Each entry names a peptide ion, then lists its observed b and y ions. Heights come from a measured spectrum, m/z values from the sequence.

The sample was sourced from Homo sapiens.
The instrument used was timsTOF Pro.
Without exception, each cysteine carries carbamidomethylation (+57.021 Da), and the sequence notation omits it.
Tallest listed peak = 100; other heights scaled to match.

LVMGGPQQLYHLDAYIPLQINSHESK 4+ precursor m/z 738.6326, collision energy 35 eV
213.160;85 "b2"
234.145;42 "y2"
401.222;100 "b4"
458.243;37 "b5"
500.246;40 "y4"
576.804;6 "y10(2+)"
587.278;51 "y5"
633.346;37 "y11(2+)"
701.321;51 "y6"
714.878;39 "y12(2+)"
762.387;41 "b14(2+)"
807.910;34 "y14(2+)"
814.405;46 "y7"
843.919;54 "b15(2+)"
924.497;35 "b9"
942.464;45 "y8"
1005.529;26 "b18(2+)"
1014.513;35 "y17(2+)"
1055.548;21 "y9"
1152.601;30 "y10"

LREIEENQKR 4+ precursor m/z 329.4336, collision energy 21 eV
303.214;44 "y2"
337.683;100 "y5(2+)"
399.235;41 "b3"
402.204;81 "y6(2+)"
431.272;93 "y3"
545.315;40 "y4"
674.358;46 "y5"
770.404;76 "b6"

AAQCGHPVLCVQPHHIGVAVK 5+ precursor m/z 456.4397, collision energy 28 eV
246.181;100 "y2"
317.218;67 "y3"
361.656;76 "b7(2+)"
411.190;73 "b8(2+)"
430.759;73 "y8(2+)"
473.308;33 "y5"
479.285;64 "y9(2+)"
586.392;43 "y6"
597.281;31 "b11(2+)"
625.251;46 "b6"
672.864;45 "y12(2+)"
722.304;31 "b7"
723.451;72 "y7"
778.366;39 "b14(2+)"
778.940;57 "y14(2+)"
821.372;48 "b8"
827.466;84 "y15(2+)"
860.510;26 "y8"
934.456;42 "b9"
957.563;40 "y9"
1184.690;34 "y11"